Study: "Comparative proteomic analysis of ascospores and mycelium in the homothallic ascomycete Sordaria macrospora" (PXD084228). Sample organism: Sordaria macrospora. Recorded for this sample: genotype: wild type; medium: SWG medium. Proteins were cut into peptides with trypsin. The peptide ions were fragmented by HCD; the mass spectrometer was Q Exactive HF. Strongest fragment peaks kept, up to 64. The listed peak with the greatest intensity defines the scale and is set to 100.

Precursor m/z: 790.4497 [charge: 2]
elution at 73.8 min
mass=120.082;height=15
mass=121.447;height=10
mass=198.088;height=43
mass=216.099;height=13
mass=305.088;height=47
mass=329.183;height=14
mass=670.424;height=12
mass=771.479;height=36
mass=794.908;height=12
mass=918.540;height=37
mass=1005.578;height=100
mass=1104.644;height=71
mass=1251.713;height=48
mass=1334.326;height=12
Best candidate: GSALFVSFTPTLLAR
Chance of being right: 0.99
Other contenders: nothing close
Modifications: none | Formula: C74H118N18O20 | Matched intensity: 83% | Bond coverage: 7 of 14 | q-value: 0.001 | Protein's organism: Sordaria macrospora | Order taken from the database: G1-A3, P10-R15
Labelled peaks: immonium F (120.082) | b3-H2O (198.088) | b3 (216.099) | b4 (329.183) | y6 (670.424) | y7 (771.479) | y8 (918.540) | y9 (1005.578) | y10 (1104.644) | y11 (1251.713)